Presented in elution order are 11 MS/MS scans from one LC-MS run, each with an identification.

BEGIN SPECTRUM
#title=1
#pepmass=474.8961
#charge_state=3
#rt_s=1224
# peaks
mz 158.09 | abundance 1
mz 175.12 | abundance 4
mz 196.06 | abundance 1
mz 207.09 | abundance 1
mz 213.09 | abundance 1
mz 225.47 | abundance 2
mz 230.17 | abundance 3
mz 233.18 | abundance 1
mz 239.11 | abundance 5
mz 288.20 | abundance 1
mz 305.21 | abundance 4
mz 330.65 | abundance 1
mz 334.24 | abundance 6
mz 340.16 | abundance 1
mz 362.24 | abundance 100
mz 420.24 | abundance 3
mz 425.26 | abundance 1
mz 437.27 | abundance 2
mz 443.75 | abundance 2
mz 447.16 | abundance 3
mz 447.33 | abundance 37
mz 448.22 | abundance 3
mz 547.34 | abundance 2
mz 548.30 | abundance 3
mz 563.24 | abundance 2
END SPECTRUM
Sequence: (tmtpro)-DQASGPDASDR, 90%
Assignments:
y1: 175.12
y4: 448.22
y5: 563.24
y6++: 330.65
b1: 420.24
b2: 548.30
y1-NH3: 158.09
cleaved tag: 305.21

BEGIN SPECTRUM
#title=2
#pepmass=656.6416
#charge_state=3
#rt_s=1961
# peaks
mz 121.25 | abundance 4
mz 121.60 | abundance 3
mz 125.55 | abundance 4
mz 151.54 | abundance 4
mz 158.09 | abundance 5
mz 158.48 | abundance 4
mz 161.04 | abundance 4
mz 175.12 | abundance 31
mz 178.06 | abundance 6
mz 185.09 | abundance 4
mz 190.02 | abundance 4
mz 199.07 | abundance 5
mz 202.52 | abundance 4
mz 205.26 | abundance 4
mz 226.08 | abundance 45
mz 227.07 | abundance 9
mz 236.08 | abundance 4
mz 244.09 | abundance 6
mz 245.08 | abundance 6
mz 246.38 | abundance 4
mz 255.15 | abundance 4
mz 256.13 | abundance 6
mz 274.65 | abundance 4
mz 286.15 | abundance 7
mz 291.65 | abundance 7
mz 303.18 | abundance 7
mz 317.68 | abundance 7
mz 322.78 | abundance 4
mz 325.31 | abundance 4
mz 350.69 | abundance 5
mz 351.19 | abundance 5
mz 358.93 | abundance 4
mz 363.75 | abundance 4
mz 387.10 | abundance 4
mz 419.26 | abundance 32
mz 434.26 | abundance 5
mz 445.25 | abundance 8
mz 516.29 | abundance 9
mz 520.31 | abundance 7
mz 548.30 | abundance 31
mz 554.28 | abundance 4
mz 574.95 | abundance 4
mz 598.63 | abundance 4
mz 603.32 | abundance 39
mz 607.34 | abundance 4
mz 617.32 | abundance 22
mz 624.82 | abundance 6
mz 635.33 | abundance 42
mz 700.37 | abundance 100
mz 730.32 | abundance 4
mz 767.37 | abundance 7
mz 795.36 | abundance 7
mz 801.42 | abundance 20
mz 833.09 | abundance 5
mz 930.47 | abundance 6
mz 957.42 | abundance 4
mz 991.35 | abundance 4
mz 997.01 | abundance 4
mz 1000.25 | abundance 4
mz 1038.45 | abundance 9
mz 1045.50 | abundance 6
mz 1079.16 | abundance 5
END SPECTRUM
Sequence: (tmtpro)-NESC(cam)QDETPSAAAQR, 99%
Assignments:
y1: 175.12
y2: 303.18
y4: 445.25
y5: 516.29
y6: 603.32
y7: 700.37
y7++: 350.69
y8: 801.42
y9: 930.47
y10: 1045.50
b1: 419.26
b2: 548.30
b3: 635.33
b4: 795.36
b6: 1038.45
y1-NH3: 158.09
y2-NH3: 286.15
b3-H2O: 617.32
a2: 520.31
a3: 607.34
a4: 767.37
int PS: 185.09
int DE-H2O: 227.07
int QD: 244.09
int DE: 245.08
int PSA: 256.13

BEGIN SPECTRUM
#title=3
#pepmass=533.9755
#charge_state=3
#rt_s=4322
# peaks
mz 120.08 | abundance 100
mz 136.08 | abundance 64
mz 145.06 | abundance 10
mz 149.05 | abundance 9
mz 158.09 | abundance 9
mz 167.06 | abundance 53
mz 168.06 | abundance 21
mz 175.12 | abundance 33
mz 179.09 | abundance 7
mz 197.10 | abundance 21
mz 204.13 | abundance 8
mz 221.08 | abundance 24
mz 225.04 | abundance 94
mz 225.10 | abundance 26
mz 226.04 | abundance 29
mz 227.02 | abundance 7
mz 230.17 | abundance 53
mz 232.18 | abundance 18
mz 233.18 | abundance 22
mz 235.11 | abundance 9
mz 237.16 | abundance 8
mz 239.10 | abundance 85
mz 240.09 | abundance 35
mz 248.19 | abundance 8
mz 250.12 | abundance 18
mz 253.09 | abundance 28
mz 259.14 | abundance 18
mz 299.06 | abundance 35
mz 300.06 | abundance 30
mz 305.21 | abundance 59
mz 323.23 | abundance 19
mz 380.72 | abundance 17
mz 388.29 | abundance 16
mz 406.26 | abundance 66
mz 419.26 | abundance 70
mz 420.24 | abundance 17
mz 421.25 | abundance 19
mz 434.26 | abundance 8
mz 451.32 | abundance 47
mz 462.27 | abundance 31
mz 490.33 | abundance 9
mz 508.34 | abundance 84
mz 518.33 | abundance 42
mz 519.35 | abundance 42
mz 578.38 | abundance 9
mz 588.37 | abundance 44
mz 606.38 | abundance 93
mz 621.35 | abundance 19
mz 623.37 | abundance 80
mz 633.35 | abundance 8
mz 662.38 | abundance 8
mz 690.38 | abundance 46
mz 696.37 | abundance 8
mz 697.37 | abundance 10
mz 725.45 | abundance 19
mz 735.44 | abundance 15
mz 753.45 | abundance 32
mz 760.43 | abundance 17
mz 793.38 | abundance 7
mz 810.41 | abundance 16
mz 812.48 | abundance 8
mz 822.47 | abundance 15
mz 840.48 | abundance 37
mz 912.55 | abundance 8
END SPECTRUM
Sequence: (tmtpro)-TLSFSHDGK(tmtpro), 90%
Assignments:
y1: 451.32
y2: 508.34
y3: 623.37
y4: 760.43
y4++: 380.72
b1: 406.26
b2: 519.35
b3: 606.38
b4: 753.45
b5: 840.48
y2-H2O: 490.33
b3-H2O: 588.37
b4-H2O: 735.44
b5-H2O: 822.47
a3: 578.38
a4: 725.45
a5: 812.48
imm F: 120.08
cleaved tag: 305.21

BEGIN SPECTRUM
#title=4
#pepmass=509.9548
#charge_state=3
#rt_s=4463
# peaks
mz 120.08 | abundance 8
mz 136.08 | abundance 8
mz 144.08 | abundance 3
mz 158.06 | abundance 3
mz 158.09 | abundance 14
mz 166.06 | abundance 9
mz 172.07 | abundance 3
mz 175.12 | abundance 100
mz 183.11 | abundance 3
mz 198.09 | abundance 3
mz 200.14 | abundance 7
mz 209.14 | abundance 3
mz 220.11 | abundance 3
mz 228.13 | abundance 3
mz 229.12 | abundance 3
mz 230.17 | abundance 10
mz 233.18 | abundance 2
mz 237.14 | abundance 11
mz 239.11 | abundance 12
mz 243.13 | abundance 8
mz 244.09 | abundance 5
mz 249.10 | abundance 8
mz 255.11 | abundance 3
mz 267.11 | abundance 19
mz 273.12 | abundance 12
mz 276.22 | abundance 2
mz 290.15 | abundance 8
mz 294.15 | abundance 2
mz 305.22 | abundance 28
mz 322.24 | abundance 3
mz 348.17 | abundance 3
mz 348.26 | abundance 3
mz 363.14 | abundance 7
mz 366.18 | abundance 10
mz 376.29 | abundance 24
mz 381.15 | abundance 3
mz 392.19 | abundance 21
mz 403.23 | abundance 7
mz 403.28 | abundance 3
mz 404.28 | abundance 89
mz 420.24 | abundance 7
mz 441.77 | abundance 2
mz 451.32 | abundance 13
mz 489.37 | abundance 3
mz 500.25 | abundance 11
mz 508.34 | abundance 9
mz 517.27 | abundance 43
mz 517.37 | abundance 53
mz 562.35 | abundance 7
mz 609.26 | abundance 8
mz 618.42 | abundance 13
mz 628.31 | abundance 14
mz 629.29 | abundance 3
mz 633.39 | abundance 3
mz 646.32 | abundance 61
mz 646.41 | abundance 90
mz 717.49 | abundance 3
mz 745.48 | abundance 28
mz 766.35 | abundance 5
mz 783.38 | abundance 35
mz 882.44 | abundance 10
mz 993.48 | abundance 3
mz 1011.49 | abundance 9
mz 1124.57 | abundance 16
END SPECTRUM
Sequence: (tmtpro)-VLEVHENLDR, 99%
Assignments:
y1: 175.12
y2: 290.15
y3: 403.23
y4: 517.27
y5: 646.32
y6: 783.38
y6++: 392.19
y7: 882.44
y8: 1011.49
y9: 1124.57
b1: 404.28
b2: 517.37
b3: 646.41
b4: 745.48
b5++: 441.77
y1-NH3: 158.09
y2-NH3: 273.12
y4-NH3: 500.25
y5-H2O: 628.31
y5-NH3: 629.29
y6-NH3: 766.35
y8-H2O: 993.48
a1: 376.29
a2: 489.37
a3: 618.42
a4: 717.49
int NL-CO: 200.14
int VH-CO: 209.14
int NL: 228.13
int EV: 229.12
int VH: 237.14
int HE-CO: 239.11
int LE: 243.13
int EN: 244.09
int HE-H2O: 249.10
int HE: 267.11
int EVH-H2O: 348.17
int HEN-H2O: 363.14
int EVH: 366.18
int HEN: 381.15
cleaved tag: 305.22

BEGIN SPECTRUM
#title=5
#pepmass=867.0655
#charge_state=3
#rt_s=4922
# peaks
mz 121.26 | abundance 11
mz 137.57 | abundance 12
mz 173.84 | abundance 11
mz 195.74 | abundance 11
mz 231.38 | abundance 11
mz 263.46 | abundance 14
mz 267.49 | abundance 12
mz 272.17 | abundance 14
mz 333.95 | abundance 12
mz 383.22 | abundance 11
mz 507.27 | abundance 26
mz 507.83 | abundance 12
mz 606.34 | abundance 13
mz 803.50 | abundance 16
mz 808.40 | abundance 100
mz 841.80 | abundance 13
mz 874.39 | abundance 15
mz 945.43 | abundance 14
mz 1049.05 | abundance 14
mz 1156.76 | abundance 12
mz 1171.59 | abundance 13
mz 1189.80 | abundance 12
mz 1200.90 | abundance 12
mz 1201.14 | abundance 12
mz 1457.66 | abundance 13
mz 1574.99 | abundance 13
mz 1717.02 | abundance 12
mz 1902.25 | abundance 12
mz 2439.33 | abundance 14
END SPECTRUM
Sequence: (tmtpro)-SDVSDIGSDNC(cam)SLADEEQTPR, 90%
Assignments:
y2: 272.17
y7: 874.39
y8: 945.43
b2: 507.27
b3: 606.34
b5: 808.40

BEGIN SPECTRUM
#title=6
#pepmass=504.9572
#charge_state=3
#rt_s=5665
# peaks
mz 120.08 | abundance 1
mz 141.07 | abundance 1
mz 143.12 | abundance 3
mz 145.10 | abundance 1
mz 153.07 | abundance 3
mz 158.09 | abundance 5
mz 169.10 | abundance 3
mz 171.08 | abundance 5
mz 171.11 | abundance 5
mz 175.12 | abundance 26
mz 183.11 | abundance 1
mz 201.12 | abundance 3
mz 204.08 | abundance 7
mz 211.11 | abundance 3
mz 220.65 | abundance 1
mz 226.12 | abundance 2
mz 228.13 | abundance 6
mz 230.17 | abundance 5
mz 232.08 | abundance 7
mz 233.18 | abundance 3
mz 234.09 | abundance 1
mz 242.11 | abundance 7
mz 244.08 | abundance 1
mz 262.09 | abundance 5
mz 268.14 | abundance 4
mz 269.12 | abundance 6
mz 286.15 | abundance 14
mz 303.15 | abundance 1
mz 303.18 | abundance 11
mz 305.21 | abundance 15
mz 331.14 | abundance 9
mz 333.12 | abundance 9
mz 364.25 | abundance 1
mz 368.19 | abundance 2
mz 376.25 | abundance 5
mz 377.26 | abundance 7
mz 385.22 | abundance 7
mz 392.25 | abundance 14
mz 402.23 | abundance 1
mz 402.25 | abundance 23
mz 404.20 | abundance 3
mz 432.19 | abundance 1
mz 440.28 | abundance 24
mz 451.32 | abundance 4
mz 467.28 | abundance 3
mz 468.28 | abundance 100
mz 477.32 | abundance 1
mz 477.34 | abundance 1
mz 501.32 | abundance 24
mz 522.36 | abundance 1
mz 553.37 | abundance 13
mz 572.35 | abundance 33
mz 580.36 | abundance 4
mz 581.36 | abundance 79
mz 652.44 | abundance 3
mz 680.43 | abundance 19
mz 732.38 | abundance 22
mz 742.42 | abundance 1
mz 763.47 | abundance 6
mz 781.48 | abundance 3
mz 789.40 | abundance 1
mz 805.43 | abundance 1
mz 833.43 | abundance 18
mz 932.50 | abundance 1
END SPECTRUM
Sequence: (tmtpro)-YIVTC(cam)AVVQR, 99%
Assignments:
y1: 175.12
y2: 303.18
y3: 402.25
y4: 501.32
y5: 572.35
y6: 732.38
y7: 833.43
y8: 932.50
b1: 468.28
b2: 581.36
b3: 680.43
b4: 781.48
y1-NH3: 158.09
y2-NH3: 286.15
y3-NH3: 385.22
b4-H2O: 763.47
a1: 440.28
a2: 553.37
a3: 652.44
int AV-CO: 143.12
int AV: 171.11
int VT-H2O: 183.11
int VT: 201.12
int C(cam)A-CO: 204.08
int VQ: 228.13
int C(cam)A: 232.08
int TC(cam)-CO: 234.09
int TC(cam)-H2O: 244.08
int TC(cam): 262.09
int C(cam)AV: 331.14
int TC(cam)A: 333.12
int VTC(cam)A: 432.19
cleaved tag: 305.21

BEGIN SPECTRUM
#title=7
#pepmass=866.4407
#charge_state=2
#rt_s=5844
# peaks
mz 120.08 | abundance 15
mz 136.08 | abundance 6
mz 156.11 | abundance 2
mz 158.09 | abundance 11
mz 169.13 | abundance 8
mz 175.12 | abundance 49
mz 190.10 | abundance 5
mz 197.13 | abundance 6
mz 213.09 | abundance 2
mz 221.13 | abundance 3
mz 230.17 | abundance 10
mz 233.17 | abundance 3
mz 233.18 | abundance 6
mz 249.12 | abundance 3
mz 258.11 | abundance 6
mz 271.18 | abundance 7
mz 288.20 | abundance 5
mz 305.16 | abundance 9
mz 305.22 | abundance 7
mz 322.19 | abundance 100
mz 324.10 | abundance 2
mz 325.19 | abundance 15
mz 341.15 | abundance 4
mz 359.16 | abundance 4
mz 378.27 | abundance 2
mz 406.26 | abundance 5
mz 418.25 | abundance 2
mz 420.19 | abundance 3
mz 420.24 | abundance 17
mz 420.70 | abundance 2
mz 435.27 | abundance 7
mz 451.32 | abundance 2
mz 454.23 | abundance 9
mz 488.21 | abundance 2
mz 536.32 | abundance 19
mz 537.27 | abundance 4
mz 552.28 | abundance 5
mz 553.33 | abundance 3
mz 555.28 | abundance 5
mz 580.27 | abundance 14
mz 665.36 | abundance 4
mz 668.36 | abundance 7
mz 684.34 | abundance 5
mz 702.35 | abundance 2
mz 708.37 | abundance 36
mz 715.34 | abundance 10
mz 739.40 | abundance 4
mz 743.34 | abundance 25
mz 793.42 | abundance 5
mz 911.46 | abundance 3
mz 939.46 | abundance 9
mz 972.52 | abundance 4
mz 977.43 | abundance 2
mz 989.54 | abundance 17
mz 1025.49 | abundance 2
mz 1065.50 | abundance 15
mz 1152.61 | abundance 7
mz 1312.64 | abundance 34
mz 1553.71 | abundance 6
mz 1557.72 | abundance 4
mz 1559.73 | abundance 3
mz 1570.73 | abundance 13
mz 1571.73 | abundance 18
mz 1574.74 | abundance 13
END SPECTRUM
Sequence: (tmtpro)-DC(cam)YPVQETFIR, 99%
Assignments:
y1: 175.12
y2: 288.20
y3: 435.27
y4: 536.32
y5: 665.36
y6: 793.42
y8: 989.54
y9: 1152.61
y10: 1312.64
b1: 420.24
b2: 580.27
b3: 743.34
b5: 939.46
y1-NH3: 158.09
y2-NH3: 271.18
y3-NH3: 418.25
y8-NH3: 972.52
a2: 552.28
a3: 715.34
a5: 911.46
int PV-CO: 169.13
int PV: 197.13
int TF-CO: 221.13
int TF: 249.12
int QE: 258.11
int C(cam)Y: 324.10
int PVQ: 325.19
int QET-H2O: 341.15
int QET: 359.16
int PVQE: 454.23
int PVQET: 555.28
int PVQETF: 702.35
imm F: 120.08
imm Y: 136.08
cleaved tag: 305.22

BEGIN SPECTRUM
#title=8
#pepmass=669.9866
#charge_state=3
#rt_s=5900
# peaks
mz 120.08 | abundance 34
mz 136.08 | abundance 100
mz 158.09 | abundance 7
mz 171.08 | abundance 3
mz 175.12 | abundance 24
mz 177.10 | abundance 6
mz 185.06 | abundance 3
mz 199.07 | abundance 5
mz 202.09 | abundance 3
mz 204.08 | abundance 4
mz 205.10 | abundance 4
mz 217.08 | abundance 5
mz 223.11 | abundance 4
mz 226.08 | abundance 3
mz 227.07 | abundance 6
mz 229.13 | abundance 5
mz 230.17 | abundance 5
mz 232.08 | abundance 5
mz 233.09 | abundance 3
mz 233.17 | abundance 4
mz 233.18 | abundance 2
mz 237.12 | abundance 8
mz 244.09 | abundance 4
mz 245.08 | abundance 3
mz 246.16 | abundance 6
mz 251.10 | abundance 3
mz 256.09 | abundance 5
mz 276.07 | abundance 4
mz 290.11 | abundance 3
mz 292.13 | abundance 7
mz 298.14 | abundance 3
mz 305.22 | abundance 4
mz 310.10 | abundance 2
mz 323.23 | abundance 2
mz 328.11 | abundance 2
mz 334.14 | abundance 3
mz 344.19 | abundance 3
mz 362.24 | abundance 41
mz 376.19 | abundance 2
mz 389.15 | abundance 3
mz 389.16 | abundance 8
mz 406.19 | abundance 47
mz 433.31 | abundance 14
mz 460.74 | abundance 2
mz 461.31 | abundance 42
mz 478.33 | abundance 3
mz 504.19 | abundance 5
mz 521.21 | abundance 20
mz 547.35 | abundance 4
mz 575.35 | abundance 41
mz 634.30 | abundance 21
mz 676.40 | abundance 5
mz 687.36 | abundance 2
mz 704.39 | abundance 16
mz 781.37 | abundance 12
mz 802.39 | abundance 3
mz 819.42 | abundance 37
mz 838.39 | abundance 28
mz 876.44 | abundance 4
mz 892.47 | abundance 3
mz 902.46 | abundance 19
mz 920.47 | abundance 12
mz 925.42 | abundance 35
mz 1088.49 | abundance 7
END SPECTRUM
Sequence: (tmtpro)-GVNEDTYSGFLDC(cam)AR, 99%
Assignments:
y1: 175.12
y2: 246.16
y3: 406.19
y4: 521.21
y5: 634.30
y6: 781.37
y7: 838.39
y8: 925.42
y9: 1088.49
b1: 362.24
b2: 461.31
b3: 575.35
b4: 704.39
b5: 819.42
b6: 920.47
y1-NH3: 158.09
y2-NH3: 229.13
y3-NH3: 389.16
y4-NH3: 504.19
b4-NH3: 687.36
b5-NH3: 802.39
b6-H2O: 902.46
a2: 433.31
a3: 547.35
a4: 676.40
a6: 892.47
int GF-CO: 177.10
int DT-H2O: 199.07
int C(cam)A-CO: 204.08
int GF: 205.10
int DT: 217.08
int YS-CO: 223.11
int NE-H2O: 226.08
int ED-H2O: 227.07
int C(cam)A: 232.08
int YS-H2O: 233.09
int NE: 244.09
int ED: 245.08
int YS: 251.10
int DC(cam): 276.07
int SGF: 292.13
int FLD: 376.19
int LDC(cam): 389.15
imm F: 120.08
imm Y: 136.08
cleaved tag: 305.22

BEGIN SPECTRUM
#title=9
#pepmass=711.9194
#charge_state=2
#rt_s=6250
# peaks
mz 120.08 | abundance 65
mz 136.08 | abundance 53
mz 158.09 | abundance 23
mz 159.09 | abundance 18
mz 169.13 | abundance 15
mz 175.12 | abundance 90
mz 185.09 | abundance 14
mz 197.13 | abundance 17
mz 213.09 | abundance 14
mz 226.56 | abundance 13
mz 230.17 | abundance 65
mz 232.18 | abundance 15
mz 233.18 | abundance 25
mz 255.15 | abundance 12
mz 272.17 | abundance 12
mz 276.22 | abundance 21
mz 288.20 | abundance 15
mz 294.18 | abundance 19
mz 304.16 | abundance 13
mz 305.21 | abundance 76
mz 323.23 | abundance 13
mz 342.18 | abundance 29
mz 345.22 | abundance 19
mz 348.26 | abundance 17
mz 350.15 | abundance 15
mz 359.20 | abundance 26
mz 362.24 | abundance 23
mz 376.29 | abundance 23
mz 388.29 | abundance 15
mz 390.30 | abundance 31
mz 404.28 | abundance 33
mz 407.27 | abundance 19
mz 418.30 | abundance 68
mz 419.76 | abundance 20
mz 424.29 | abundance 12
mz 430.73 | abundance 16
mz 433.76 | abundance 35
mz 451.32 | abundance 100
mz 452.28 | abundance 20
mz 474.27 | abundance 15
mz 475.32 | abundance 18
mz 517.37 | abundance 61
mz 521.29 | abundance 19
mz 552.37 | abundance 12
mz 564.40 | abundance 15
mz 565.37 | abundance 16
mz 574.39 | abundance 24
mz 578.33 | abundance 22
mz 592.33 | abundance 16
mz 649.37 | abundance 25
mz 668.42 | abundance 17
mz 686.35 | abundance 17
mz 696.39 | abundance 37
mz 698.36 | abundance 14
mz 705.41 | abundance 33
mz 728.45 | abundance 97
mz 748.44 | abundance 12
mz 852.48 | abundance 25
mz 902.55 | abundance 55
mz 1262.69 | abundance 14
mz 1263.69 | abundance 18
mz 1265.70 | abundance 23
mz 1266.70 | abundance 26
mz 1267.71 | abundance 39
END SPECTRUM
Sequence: (tmtpro)-TDALFVLPSR, 90%; alternatively (tmtpro)-TDALFVLSPR, 5%
Assignments (best match):
y1: 175.12
y3: 359.20
y8: 902.55
b2: 521.29
b3: 592.33
b4: 705.41
b5: 852.48
y1-NH3: 158.09
y3-NH3: 342.18
imm F: 120.08
cleaved tag: 305.21

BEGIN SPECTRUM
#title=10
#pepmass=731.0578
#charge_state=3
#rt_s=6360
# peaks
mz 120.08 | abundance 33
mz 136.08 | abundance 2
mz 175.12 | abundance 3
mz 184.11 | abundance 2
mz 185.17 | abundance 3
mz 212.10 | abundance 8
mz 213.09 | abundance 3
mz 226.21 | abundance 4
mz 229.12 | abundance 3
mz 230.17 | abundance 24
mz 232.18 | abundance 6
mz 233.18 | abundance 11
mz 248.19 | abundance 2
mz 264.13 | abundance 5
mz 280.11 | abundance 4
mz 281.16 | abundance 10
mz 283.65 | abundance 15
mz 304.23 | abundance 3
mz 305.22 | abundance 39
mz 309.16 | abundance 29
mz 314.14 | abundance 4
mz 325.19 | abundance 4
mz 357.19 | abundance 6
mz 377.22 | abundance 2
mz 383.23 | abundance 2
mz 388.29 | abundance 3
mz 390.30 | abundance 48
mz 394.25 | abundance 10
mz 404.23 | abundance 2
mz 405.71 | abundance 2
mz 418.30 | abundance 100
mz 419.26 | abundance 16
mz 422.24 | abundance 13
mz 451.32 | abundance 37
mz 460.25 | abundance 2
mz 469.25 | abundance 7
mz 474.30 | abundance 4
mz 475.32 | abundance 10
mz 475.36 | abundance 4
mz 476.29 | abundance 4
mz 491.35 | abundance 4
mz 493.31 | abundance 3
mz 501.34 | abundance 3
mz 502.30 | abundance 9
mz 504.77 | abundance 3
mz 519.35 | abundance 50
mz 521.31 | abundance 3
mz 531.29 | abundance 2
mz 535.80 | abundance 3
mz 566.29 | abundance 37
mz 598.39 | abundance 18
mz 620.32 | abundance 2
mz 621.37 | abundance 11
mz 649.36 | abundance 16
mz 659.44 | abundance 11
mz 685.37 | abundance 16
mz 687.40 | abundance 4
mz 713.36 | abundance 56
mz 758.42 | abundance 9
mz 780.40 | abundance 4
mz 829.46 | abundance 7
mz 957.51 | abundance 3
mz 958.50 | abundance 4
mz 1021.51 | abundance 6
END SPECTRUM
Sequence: (tmtpro)-NM(ox)FPPNLVEAC(cam)FK(tmtpro), 99%
Assignments:
y1: 451.32
y2: 598.39
y3: 758.42
y4: 829.46
y5: 958.50
b1: 419.26
b2: 566.29
b3: 713.36
b6: 1021.51
b2-CH4SO: 502.30
b3-CH4SO: 649.36
b6-CH4SO: 957.51
a3: 685.37
int PPN: 309.16
int PNL: 325.19
int PPNL: 422.24
int PPNLV: 521.31
imm F: 120.08
cleaved tag: 305.22

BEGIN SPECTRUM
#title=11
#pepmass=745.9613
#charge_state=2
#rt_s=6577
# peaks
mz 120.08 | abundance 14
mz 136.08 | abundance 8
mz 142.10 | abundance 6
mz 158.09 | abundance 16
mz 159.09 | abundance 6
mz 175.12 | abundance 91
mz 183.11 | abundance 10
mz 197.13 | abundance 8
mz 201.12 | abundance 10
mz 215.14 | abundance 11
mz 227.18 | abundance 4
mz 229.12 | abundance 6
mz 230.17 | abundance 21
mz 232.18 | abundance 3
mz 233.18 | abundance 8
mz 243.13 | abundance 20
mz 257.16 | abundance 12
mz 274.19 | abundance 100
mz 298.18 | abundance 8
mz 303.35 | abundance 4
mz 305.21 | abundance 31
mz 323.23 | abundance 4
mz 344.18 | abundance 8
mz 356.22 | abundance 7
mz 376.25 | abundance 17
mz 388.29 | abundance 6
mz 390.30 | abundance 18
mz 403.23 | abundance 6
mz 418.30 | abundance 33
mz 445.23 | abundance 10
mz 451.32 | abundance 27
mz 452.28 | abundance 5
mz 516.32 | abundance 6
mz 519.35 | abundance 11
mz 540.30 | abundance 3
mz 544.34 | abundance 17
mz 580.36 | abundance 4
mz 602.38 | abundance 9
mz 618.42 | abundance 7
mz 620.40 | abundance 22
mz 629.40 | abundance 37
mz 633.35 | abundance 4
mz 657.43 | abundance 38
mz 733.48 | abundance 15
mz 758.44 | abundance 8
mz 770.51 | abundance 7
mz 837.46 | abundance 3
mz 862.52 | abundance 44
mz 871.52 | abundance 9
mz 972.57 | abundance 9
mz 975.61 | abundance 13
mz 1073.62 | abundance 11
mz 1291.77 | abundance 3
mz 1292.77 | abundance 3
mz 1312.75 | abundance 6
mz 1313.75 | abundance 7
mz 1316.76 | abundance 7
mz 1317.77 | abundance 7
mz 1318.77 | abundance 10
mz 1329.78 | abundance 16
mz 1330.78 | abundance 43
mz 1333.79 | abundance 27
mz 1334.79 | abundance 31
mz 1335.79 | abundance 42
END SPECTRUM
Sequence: (tmtpro)-LTTLELLEVR, 99%
Assignments:
y1: 175.12
y2: 274.19
y3: 403.23
y4: 516.32
y5: 629.40
y6: 758.44
y7: 871.52
y8: 972.57
y9: 1073.62
b1: 418.30
b2: 519.35
b3: 620.40
b4: 733.48
b5: 862.52
b6: 975.61
y1-NH3: 158.09
y2-NH3: 257.16
b3-H2O: 602.38
a1: 390.30
int TL-H2O: 197.13
int EV-CO: 201.12
int TL: 215.14
int LL: 227.18
int EV: 229.12
int LE: 243.13
int TLE: 344.18
int LEL: 356.22
int TTLE: 445.23
cleaved tag: 305.21

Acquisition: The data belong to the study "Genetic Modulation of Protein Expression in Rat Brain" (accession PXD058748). Sample organism: Rattus norvegicus. Recorded for this sample: material: whole brain. Digestion was done with trypsin. The fragmentation method was HCD, and the measurements were made on Orbitrap Fusion.